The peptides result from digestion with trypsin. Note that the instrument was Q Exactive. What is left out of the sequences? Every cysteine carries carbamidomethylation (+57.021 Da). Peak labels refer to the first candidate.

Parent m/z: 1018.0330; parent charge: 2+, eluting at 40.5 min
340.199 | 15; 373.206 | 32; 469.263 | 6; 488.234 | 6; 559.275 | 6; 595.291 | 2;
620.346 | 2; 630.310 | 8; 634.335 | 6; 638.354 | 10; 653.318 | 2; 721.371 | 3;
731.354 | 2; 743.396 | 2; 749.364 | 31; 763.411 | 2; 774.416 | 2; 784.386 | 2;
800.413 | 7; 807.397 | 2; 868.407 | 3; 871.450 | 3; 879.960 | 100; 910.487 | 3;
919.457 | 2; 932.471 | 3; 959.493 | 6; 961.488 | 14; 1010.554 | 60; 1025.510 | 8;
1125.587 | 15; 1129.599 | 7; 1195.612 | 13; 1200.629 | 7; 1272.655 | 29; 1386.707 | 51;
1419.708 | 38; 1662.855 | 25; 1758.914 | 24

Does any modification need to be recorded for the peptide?
No, nothing to report.

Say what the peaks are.
int(PGGK) (340.199) | y3 (373.206) | y4 (488.234) | y5 (559.275) | y6 (630.310) | int(PGGKFF) (634.335) | y7 (743.396) | b7 (763.411) | b15++ (774.416) | y8 (800.413) | b17-H2O++ (871.450) | y17++ (879.960) | b8 (910.487) | y18++ (961.488) | y10 (1010.554) | b9 (1025.510) | y11 (1125.587) | y12 (1272.655) | y13 (1419.708) | b16 (1662.855) | y17 (1758.914)

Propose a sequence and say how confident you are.
LYPGGKFFDPLGLAADPEK
Estimated probability: 99%
Other contenders: none